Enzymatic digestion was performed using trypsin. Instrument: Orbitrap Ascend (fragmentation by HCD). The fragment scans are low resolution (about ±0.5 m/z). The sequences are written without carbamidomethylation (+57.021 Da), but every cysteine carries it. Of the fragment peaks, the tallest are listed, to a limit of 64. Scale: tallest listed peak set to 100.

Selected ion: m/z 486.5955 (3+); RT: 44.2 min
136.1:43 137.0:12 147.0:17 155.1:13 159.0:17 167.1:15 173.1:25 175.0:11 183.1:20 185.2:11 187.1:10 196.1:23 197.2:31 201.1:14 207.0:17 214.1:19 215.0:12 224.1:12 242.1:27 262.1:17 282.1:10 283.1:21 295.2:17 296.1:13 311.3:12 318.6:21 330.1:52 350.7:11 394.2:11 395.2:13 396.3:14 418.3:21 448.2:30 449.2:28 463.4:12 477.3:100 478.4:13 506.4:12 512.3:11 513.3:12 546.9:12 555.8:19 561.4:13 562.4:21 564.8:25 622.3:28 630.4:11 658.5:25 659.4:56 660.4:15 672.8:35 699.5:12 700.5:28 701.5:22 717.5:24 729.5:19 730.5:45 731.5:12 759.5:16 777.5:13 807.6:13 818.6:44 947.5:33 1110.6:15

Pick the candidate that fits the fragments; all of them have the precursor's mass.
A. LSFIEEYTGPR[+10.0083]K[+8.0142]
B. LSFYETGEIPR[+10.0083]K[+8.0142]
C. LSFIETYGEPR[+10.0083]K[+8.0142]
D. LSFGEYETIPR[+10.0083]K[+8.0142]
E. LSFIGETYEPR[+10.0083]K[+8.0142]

LSFYETGEIPR[+10.0083]K[+8.0142], candidate B.

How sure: 0.99
Matched peaks: 818.6 [y7], 136.1 [Imm-Y], 672.8 [y11²⁺], 947.5 [y8], 622.3 [b5-H2O], 173.1 [a2], 717.5 [y6], 418.3 [y3], 183.1 [b2-H2O], 555.8 [y9²⁺], 1110.6 [y9], 201.1 [b2], 155.1 [y1], 513.3 [y4-H2O]